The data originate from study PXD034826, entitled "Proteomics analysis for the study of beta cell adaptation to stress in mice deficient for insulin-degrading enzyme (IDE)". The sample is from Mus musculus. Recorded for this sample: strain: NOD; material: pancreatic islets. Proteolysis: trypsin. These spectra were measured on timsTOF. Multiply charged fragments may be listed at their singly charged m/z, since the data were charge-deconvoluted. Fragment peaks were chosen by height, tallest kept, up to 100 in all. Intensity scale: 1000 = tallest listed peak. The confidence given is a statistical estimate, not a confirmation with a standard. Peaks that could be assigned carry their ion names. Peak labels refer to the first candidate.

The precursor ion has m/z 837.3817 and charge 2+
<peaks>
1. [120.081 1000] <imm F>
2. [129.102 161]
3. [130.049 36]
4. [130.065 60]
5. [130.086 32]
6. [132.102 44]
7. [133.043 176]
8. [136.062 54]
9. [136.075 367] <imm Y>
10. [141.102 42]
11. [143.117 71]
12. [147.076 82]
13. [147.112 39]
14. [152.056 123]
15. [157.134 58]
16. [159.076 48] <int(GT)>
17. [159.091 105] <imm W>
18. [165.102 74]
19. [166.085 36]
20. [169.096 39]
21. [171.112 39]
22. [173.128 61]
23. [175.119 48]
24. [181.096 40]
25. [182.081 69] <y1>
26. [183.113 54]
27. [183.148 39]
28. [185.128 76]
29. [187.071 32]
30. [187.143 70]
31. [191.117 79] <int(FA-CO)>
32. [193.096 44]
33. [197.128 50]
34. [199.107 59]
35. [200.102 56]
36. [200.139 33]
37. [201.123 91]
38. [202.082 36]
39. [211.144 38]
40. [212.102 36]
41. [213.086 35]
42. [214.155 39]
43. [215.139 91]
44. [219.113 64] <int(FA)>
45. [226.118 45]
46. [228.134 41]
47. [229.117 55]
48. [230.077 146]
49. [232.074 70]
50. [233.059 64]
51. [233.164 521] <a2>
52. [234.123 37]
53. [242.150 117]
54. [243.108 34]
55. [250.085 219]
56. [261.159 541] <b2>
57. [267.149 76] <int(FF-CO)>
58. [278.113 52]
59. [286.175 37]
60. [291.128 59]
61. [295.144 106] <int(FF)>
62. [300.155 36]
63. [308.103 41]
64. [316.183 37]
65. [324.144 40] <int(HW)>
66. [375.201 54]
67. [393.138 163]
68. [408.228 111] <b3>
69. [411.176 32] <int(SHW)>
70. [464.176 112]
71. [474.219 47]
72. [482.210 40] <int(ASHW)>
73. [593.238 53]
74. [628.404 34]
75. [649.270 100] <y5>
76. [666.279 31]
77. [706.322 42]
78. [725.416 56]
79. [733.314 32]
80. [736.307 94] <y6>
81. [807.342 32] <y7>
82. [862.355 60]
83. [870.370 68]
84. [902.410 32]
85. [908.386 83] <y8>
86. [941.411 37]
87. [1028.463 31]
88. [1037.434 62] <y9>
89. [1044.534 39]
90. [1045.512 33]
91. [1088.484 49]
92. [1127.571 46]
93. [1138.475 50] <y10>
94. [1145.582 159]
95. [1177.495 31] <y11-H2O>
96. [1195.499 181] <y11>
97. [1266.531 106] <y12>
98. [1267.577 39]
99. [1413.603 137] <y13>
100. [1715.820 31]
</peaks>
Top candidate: IFFAGTETASHWSGY
Probability correct: 99%
Elemental formula: C79H104N18O23
Monoisotopic mass: 1672.7522 Da
Error: -2.0 ppm
Matched intensity: 47%
Backbone bonds with an ion: 10 of 14
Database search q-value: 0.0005
From protein: Amine oxidase [flavin-containing] B (Maob, Q8BW75)
Residues: 421-435
Termini: one end was not made by the enzyme
Order taken from the database: I1-F2, H11-G14